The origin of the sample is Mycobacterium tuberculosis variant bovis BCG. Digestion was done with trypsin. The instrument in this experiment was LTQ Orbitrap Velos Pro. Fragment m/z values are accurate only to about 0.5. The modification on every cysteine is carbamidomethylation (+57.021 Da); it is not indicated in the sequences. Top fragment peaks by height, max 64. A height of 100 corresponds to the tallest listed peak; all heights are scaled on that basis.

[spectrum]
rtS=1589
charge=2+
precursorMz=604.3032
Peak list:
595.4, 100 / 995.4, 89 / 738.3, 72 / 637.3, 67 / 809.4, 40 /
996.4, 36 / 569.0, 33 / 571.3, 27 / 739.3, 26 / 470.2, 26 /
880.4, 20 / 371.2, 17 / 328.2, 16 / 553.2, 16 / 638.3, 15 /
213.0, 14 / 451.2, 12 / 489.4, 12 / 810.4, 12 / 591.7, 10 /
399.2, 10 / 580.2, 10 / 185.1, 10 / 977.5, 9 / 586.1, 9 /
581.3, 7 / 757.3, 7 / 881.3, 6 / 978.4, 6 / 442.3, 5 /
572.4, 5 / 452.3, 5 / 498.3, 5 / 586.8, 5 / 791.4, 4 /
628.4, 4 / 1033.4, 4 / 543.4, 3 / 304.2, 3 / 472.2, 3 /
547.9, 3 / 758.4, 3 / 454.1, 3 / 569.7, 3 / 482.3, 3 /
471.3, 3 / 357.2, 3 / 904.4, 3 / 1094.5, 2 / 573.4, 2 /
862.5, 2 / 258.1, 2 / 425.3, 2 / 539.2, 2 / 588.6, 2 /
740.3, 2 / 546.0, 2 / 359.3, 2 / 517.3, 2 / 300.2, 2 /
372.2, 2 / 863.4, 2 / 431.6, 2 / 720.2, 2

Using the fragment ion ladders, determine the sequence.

At charge 2+, a precursor m/z of 604.3032 gives a neutral mass of 1206.592 Da.

y ions, from the C-terminus, starting at water plus a proton (19.018):
y2 304.2: +285.2 = maybe E + R, or V + W; order not shown
y3 451.2: +147.0 = F
y4 580.2: +129.0 = E
y5 637.3: +57.1 = G
y6 738.3: +101.0 = T
y7 809.4: +71.1 = A
y8 880.4: +71.0 = A
y9 995.4: +115.0 = D
y10 1094.5: +99.1 = V
Taking the last y ion from MH+ leaves 113.1 = L/I

b ions read from the N-terminal end; the starting point is a proton (1.007):
b2 213.0: +212.0 = maybe D + P, or L/I + V; order not shown
b3 328.2: +115.2 = D
b4 399.2: +71.0 = A
b5 470.2: +71.0 = A
b6 571.3: +101.1 = T
b7 628.4: +57.1 = G
b8 757.3: +128.9 = E
b9 904.4: +147.1 = F
b10 1033.4: +129.0 = E
From the last b ion up to MH+ less water: 156.2 = R

The spectrum matches LVDAATGEFER, whose calculated mass is 1206.588 Da. Note that the steps do not separate L from I.

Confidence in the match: 99%
Annotation: y(2) 304.2; y(3) 451.2; y(4) 580.2; y(5) 637.3; y(6) 738.3; y(7) 809.4; y(8) 880.4; y(9) 995.4; y(9)^2 498.3; y(10) 1094.5; y(10)^2 547.9; b(2) 213.0; b(3) 328.2; b(4) 399.2; b(5) 470.2; b(6) 571.3; b(7) 628.4; b(8) 757.3; b(9) 904.4; b(10) 1033.4; y(6)-18 720.2; y(7)-18 791.4; y(8)-18 862.5; y(9)-18 977.5; y(9)-18^2 489.4; b(6)-18 553.2; a(2) 185.1; a(3) 300.2; a(4) 371.2; a(5) 442.3; prec-18^2 595.4; b(5) iso1 471.3; b(6) iso1 572.4; y(5) iso1 638.3; b(8) iso1 758.4; y(7) iso1 810.4; y(8) iso1 881.3; y(9) iso1 996.4